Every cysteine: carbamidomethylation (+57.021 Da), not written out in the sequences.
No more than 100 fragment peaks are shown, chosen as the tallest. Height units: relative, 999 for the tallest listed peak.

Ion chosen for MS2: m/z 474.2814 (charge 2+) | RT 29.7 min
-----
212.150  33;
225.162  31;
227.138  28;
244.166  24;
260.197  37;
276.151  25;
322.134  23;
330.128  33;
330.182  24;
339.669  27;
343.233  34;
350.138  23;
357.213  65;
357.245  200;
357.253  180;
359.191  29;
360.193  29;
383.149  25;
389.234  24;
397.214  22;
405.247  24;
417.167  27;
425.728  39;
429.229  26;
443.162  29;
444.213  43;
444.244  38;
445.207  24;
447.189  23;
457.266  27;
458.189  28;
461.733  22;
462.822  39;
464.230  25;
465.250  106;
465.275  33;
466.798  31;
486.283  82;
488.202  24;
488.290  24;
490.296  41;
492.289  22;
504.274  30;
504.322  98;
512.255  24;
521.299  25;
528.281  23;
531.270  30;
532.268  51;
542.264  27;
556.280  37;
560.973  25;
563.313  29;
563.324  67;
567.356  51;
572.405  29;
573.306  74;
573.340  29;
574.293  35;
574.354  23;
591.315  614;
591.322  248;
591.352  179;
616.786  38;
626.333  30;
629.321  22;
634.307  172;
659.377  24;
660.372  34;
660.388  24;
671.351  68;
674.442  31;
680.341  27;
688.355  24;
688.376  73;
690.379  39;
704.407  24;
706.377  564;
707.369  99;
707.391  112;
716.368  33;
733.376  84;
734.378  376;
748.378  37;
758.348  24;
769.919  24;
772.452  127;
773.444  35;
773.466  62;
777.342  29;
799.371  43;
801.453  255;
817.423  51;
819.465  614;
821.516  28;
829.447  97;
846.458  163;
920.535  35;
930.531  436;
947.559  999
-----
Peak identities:
- b2-NH3, 225.16
- y2, 260.20
- int(DSF), 350.14
- b3, 357.21
- y3, 357.25
- b4, 444.24
- int(DSFP), 447.19
- parent-H2O++, 465.28
- y4, 504.32
- a5, 563.32
- b5-H2O, 573.31
- y5-H2O, 573.34
- b5-NH3, 574.29
- b5, 591.32
- y5, 591.35
- a6, 660.37
- b6-NH3, 671.35
- b6, 688.38
- y6, 706.38
- b7, 801.45
- y7, 819.47
- parent, 947.56
Match: KLDSFPLK (99%)
Mods: none
Molecular formula: C45H74N10O12
Calculated mass: 946.5488 Da
Error: -0.5 ppm
Matched intensity: 49%
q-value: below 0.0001
Order taken from the database: none

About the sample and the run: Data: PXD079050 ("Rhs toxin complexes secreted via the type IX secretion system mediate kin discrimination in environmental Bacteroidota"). Species: Chryseobacterium nematophagum. Recorded for this sample: material: culture supernatant (secreted proteins); genotype: wild type; time: overnight culture; extract: TCA precipitation. The digestion used trypsin. Spectra from timsTOF HT.